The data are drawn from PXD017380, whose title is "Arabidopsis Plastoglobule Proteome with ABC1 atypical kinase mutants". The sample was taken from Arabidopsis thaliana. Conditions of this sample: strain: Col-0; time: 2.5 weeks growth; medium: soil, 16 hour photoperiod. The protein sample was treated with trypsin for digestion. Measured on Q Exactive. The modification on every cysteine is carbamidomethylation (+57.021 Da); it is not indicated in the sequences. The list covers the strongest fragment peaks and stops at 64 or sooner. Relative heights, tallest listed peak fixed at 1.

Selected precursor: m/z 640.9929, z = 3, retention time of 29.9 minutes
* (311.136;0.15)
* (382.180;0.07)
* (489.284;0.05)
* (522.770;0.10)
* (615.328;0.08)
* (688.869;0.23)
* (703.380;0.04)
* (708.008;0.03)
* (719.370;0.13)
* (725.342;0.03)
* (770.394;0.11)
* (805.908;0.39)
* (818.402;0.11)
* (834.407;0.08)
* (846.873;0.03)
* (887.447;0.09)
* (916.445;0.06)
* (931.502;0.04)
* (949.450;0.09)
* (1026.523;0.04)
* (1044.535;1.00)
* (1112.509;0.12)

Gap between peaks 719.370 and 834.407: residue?
Gap: 115.037 | Match: aspartate (D) | Residue mass: 115.027

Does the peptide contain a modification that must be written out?
The answer is no.

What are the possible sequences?
FYAYFGKPIDTEGREK
Assignment confidence: 0.99
Not ruled out: none found

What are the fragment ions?
y4 489.284
y6 719.370
y7 834.407
y9 1044.535
y9 2+ 522.770
y11 2+ 615.328
y12 2+ 688.869
y13 2+ 770.394
y14 2+ 805.908
y15 2+ 887.447
b2 311.136
b3 382.180
y9-H2O 1026.523